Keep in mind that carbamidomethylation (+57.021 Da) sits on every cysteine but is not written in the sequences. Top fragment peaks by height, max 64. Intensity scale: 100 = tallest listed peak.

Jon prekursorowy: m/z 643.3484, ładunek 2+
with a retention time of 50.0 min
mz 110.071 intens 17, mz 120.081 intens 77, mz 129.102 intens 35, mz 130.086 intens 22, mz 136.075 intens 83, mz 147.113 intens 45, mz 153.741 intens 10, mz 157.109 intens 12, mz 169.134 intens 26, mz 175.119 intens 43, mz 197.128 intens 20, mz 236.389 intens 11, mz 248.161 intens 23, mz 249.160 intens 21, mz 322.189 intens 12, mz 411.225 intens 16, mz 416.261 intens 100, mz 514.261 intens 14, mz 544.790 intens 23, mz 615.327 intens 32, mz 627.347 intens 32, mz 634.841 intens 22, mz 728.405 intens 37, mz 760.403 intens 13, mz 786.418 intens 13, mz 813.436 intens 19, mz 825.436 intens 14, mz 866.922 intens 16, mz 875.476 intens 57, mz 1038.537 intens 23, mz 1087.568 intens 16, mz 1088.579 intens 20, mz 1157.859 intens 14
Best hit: RFPVDIFYTK
Assignment confidence: 99%
Chemical formula: C63H92N14O15 | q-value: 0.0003 | Taxon: Homo sapiens | Order not shown by the fragments: R1-V4
What each peak is:
  147.113 y1
  248.161 y2
  411.225 y3
  786.418 y6
  615.327 b5
  728.405 b6
  875.476 b7
  1038.537 b8
  129.102 y1-H2O
  130.086 y1-NH3
  634.841 parent-NH3^2
  169.134 internal-PV-CO
  197.128 internal-PV
  120.081 immonium F
  136.075 immonium Y

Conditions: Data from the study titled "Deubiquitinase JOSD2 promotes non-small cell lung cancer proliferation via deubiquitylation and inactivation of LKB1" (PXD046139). Source organism: Homo sapiens. Peptides were generated by digestion with trypsin. MS/MS on Q Exactive Plus, fragmentation by HCD.